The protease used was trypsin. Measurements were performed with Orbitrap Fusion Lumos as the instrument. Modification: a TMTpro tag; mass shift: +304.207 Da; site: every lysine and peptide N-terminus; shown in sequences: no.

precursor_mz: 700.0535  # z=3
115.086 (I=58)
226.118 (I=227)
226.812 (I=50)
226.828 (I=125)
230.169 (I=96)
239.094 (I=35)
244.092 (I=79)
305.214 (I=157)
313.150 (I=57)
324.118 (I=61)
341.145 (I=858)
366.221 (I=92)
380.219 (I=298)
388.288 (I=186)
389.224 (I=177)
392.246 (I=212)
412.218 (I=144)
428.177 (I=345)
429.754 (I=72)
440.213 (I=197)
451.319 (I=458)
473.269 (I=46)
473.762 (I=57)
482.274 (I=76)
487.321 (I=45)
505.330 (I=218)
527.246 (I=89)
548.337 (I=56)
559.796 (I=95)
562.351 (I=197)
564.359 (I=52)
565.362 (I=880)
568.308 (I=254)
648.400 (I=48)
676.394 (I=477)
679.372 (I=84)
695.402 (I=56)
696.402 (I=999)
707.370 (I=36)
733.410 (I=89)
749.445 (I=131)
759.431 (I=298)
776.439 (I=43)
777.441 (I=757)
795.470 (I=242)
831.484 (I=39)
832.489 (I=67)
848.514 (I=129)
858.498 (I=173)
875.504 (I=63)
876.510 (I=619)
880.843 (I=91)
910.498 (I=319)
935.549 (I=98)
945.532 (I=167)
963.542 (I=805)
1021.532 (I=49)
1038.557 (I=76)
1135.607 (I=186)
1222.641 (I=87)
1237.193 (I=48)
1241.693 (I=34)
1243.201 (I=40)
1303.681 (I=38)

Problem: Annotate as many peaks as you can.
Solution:
y1 +K 451.319
y2 +N 565.362
y3 +M 696.402
y4 +V 795.470
y5 +D 910.498
y6 +Q 1038.557
y7 +P 1135.607
y7(2+) 568.308
y8 +S 1222.641
b1 +S 392.246
b2 +I 505.330
b3 +G 562.351
b4 +N 676.394
b5 +T 777.441
b6 +V 876.510
b7 +S 963.542
b10 +PQD 1303.681
y2-17 548.337
y3-17 679.372
y6-17 1021.532
y7-17(2+) 559.796
b2-18 487.321
b5-18 759.431
b6-18 858.498
b7-18 945.532
a4 648.400
a5 749.445
a6 848.514
a7 935.549
internal-PQ 226.118
internal-QD 244.092
internal-SPQ 313.150
internal-PQD 341.145
internal-VSPQ 412.218
internal-SPQD 428.177
internal-PQDV 440.213
whole tag 305.214

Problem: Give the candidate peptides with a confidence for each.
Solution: SIGNTVSPQDVMNK
Estimated confidence: 99%